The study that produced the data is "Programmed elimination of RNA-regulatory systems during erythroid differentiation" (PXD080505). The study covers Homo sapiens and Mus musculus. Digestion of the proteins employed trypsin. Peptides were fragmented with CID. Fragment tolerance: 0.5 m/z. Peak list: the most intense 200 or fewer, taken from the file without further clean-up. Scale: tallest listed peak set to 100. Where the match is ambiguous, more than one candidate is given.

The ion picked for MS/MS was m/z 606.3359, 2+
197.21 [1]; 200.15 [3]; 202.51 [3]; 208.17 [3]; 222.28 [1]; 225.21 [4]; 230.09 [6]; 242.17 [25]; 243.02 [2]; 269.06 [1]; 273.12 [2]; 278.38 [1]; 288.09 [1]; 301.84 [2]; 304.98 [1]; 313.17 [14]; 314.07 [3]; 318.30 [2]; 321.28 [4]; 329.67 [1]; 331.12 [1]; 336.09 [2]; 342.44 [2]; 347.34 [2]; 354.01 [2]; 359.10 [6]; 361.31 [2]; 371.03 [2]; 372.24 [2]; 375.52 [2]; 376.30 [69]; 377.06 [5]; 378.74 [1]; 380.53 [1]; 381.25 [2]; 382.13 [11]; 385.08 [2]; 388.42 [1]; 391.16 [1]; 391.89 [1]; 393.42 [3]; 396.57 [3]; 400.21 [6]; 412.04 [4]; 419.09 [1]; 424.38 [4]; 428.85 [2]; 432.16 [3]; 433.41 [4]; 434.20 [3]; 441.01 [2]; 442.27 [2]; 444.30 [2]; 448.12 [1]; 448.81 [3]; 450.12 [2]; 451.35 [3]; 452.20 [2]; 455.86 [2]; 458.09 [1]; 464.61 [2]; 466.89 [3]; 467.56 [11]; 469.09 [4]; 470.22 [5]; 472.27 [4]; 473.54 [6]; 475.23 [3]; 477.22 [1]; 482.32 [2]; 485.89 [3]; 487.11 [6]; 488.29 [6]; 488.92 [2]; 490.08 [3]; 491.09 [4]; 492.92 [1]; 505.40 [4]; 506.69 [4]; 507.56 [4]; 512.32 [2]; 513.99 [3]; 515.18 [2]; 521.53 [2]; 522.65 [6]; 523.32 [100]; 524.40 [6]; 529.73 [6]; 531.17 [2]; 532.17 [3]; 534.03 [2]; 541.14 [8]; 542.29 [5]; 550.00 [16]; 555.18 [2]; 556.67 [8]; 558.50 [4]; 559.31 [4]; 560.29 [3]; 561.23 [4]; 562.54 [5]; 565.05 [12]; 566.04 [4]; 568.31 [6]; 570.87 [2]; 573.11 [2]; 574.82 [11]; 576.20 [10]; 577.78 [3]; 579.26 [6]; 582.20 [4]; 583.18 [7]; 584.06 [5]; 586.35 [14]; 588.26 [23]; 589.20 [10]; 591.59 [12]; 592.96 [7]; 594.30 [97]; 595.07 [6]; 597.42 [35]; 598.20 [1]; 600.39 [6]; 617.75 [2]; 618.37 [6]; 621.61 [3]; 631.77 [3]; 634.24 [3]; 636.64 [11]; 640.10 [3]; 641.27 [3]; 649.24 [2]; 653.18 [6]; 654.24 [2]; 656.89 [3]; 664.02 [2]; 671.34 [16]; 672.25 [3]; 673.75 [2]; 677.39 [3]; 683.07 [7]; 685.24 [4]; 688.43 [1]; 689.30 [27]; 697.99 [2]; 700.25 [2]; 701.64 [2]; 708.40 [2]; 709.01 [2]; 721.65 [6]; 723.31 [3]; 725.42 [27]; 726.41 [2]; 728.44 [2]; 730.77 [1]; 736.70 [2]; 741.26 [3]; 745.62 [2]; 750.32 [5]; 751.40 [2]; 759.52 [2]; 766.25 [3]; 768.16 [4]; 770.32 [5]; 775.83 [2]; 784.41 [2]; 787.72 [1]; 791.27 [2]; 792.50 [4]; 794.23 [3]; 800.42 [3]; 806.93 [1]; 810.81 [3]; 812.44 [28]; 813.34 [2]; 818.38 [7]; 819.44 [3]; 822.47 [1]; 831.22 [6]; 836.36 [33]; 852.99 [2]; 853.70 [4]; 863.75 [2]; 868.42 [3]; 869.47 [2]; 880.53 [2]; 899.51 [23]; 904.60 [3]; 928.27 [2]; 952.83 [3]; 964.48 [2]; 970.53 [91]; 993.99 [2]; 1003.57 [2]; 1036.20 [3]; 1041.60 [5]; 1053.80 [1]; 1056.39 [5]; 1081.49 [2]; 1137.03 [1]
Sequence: IQASSMAFK(+229.16) (confidence 99%)
Molecular formula: C51[13C]4H91N12[15N]O15S | Mass error: -0.9 ppm | Intensity explained: 52% | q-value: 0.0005 | Protein: Transgelin-2 (Tagln2, Q9WVA4) | Protein positions: 80-88 | Order not fixed by the main ion series: none
Ion assignments: 242.17 (b2), 313.17 (b3), 376.30 (y1), 382.13 (b4-H2O), 400.21 (b4), 470.22 (b5-NH3), 523.32 (y2), 524.40 (y2 isotope), 550.00 (y8++), 594.30 (y3), 597.42 (parent-H2O++), 618.37 (b6), 671.34 (b7-H2O), 689.30 (b7), 708.40 (y4-NH3), 725.42 (y4), 726.41 (y4 isotope), 812.44 (y5), 813.34 (y5 isotope), 818.38 (b8-H2O), 836.36 (b8), 899.51 (y6), 970.53 (y7)